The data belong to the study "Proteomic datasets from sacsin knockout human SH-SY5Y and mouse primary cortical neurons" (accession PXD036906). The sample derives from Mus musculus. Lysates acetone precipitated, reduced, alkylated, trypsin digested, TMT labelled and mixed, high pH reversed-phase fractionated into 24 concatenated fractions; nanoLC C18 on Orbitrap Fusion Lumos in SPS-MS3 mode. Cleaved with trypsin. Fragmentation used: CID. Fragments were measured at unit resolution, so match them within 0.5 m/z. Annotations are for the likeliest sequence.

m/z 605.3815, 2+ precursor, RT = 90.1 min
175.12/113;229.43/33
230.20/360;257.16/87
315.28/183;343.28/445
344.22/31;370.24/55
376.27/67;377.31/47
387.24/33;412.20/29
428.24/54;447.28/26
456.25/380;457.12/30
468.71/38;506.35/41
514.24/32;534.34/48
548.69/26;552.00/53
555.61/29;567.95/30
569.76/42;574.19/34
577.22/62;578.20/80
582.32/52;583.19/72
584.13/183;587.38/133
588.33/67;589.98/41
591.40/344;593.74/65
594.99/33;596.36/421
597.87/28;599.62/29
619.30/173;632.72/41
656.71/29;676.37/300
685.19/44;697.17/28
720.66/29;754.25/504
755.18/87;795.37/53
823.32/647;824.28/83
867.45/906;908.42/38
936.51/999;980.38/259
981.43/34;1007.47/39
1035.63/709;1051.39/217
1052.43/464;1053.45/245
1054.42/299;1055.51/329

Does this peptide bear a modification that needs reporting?
Yes, the following: a TMT 6/10/11-plex tag on the N-terminus.

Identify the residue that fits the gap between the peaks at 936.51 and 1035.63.
Difference 99.12, in line with valine (V) (residue mass 99.07).

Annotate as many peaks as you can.
175.12 [y1]; 387.24 [y3]; 534.34 [y4]; 754.25 [y6]; 867.45 [y7]; 343.28 [b1]; 456.25 [b2]; 619.30 [b3]; 676.37 [b4]; 823.32 [b5]; 936.51 [b6]; 1035.63 [b7]; 257.16 [y2-NH3]; 370.24 [y3-NH3]; 574.19 [y5-NH3]; 315.28 [a1]; 428.24 [a2]; 591.40 [y5 or a3]; 596.36 [prec-H2O^2]; 457.12 [b2 13C]; 755.18 [y6 13C]; 824.28 [b5 13C]

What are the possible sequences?
[+229.1629]-LLYGFLVR
Probability correct: 99%

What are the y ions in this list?
y1, y3, y4, y6 and y7.

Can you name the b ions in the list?
b1, b2, b3, b4, b5, b6 and b7.

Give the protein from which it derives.
Nicastrin (Ncstn, P57716), residues 520 to 527.

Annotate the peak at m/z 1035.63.
mz=1035.63; ion=b7; description=the first 7 residues (LLYGFLV), charge 1+